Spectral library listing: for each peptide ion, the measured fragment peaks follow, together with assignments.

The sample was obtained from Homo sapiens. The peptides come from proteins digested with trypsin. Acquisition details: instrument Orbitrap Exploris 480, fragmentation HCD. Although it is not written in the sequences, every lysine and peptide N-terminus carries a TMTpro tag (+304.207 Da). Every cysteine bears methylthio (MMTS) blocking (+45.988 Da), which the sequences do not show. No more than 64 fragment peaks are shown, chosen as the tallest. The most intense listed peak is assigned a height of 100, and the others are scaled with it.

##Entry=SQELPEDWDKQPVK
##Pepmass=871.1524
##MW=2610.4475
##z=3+
|mz|intensity %|Ion|
|:---|:---|:---|
|110.072|18||
|112.051|7||
|125.411|5||
|136.076|11||
|163.866|4||
|173.150|9||
|179.170|5||
|224.911|5||
|226.667|15||
|230.170|45||
|232.177|9||
|233.181|18||
|248.193|5||
|305.215|52|cleaved tag|
|355.350|6||
|364.253|6|a1|
|388.288|13||
|392.247|18|b1|
|406.263|33||
|451.320|54|y1|
|491.353|9||
|501.336|7||
|513.426|5||
|519.346|57||
|520.306|13|b2|
|561.369|16||
|588.406|6||
|590.383|100||
|604.407|10|y5++|
|621.353|18|a3|
|643.238|6|int PEDWD|
|647.442|79|y3|
|649.347|55|b3|
|687.437|12||
|730.479|22||
|734.437|17|a4|
|757.484|8||
|758.474|92|y4-NH3|
|762.432|48|b4|
|776.502|8||
|843.561|15||
|862.474|10|int WDKQ|
|926.019|9||
|983.514|7||
|1052.686|6||
|1103.557|16|b7|
|1203.601|20||
|1404.673|8|b9|
|1469.435|6||
|2116.067|8||
|2233.142|6||
|2469.002|12||
Confidence: 99%

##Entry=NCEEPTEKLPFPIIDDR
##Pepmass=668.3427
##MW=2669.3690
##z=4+
|mz|intensity %|Ion|
|:---|:---|:---|
|110.071|38||
|116.071|12||
|120.081|69|immonium F|
|122.009|22||
|136.076|24||
|171.113|20|int PT-CO|
|175.119|40|y1|
|181.097|24|int PT-H2O|
|183.150|24|int LP-CO|
|199.108|18|int PT|
|211.145|21|int LP|
|213.087|12||
|217.134|30|int PF-CO|
|226.665|9||
|228.134|10||
|230.171|21||
|243.134|10||
|245.129|19|int PF|
|273.120|14|y2-NH3|
|290.146|54|y2|
|302.638|10||
|305.215|100|cleaved tag|
|310.140|13|int EPT-H2O|
|323.225|26||
|328.150|10|int EPT|
|360.029|11||
|364.700|10|y6++|
|381.231|14||
|388.289|49||
|418.299|22||
|419.258|46|b1|
|434.258|10||
|442.275|11||
|451.320|19||
|461.303|10||
|518.257|18|y4|
|542.292|22||
|546.394|10|int KL|
|547.340|14||
|562.352|29|int EK|
|568.254|38|b2|
|584.777|9||
|591.824|11||
|604.361|11||
|663.402|14|int TEK|
|697.297|60|b3|
|728.395|54|y6|
|760.452|17|int PTEK|
|793.395|12|b8++|
|798.349|14|a4|
|826.340|70|b4|
|875.460|9|y7|
|892.472|10||
|962.392|10||
|972.512|84|y8|
|1085.588|10||
|1526.405|10||
|1579.541|11||
|1718.959|10||
|1747.568|9||
|2200.319|10||
|2390.385|15||
|2390.658|11||
|2468.804|13||
Confidence: 99%

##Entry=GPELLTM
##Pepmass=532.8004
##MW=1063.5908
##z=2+
|mz|intensity %|Ion|
|:---|:---|:---|
|110.072|6||
|111.917|3||
|114.794|3||
|116.100|2||
|117.862|3||
|119.035|3||
|120.081|13||
|136.076|5||
|138.927|3||
|141.178|3||
|147.548|3||
|150.059|32|y1|
|155.421|3||
|175.119|4||
|182.082|5||
|190.054|9||
|212.017|3||
|215.140|10|int LT|
|226.662|3||
|230.171|11||
|232.177|3||
|251.106|24|y2|
|253.212|3||
|261.090|3||
|293.371|3||
|305.215|16|cleaved tag|
|306.574|4||
|323.225|44||
|342.294|5||
|346.180|5|y3-H2O|
|362.237|26|b1|
|390.306|5||
|405.279|4||
|418.299|9||
|419.258|5||
|420.242|7||
|430.524|3||
|433.273|23||
|434.256|5||
|461.307|3||
|490.700|3||
|504.349|6||
|545.798|3||
|560.337|15|a3|
|587.329|5||
|588.332|100|b3|
|617.234|4||
|673.422|14|a4|
|701.416|41|b4|
|765.412|5||
|812.104|3||
|886.769|4||
|935.822|3||
|1053.755|3||
Confidence: 95%

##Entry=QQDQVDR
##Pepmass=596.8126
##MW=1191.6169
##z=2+
|mz|intensity %|Ion|
|:---|:---|:---|
|110.072|12||
|112.087|16|immonium R-NH3|
|113.071|4||
|115.087|8||
|116.071|11||
|158.056|4||
|158.093|15|y1-NH3|
|175.119|100|y1|
|189.087|4||
|200.140|3||
|212.103|6||
|226.666|5||
|230.170|13||
|232.141|4||
|233.181|6||
|244.093|8||
|245.125|4||
|262.152|8||
|273.120|9|y2-NH3|
|290.147|8|y2|
|305.215|13|cleaved tag|
|355.125|4||
|363.199|15||
|369.189|5||
|372.152|8|int QDQ|
|389.215|6|y3|
|405.277|6|a1|
|423.201|4||
|433.274|13|b1|
|440.225|4||
|499.263|4|y4-H2O|
|500.247|9|y4-NH3|
|517.273|37|y4|
|537.279|5||
|549.265|3||
|563.258|5||
|575.311|3||
|580.283|9||
|615.272|3|y5-NH3|
|632.299|7|y5|
|645.389|5||
|650.312|5||
|676.359|12|b3|
|702.411|4||
|760.356|4|y6|
|803.460|4||
|804.417|10|b4|
|831.453|6||
|889.439|5||
|961.466|4||
|963.459|3||
|964.482|5||
|992.493|3||
|994.500|3||
|1014.468|8||
|1015.478|14||
|1018.492|9||
|1020.490|15||
|1031.488|20||
|1032.498|50||
|1035.513|22||
|1036.515|49||
|1037.517|53||
|1066.519|4||
Confidence: 99%

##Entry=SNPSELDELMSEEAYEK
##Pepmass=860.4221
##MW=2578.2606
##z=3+
|mz|intensity %|Ion|
|:---|:---|:---|
|110.072|8||
|112.051|12||
|120.081|10||
|136.076|26|immonium Y|
|150.715|8||
|178.094|8||
|197.269|8||
|201.124|8|int LD-CO|
|217.082|15|int SE|
|229.119|14|int LD|
|230.171|26||
|241.083|10|int EE-H2O|
|245.077|20|int DE|
|259.093|8|int EE|
|268.747|7||
|299.180|8||
|305.215|28|cleaved tag|
|336.686|41||
|340.153|10|int ELD-H2O|
|345.691|10||
|358.162|17|int ELD|
|388.288|12||
|392.247|14|b1|
|401.207|39||
|405.276|8||
|406.263|18||
|433.274|22||
|451.320|55|y1|
|506.290|100|b2|
|542.248|18|int PSELD|
|562.353|13|y2-H2O|
|580.363|37|y2|
|596.338|29||
|659.443|15||
|672.365|13|b4-H2O|
|690.375|25|b4|
|743.426|37|y3|
|759.399|21||
|791.422|8|a5|
|807.037|10||
|814.465|23|y4|
|819.418|66|b5|
|932.501|30|b6|
|943.506|12|y5|
|955.734|8||
|1047.526|14|b7|
|1176.577|36|b8|
|1438.942|8||
|1470.099|13||
|2468.822|22||
Confidence: 99%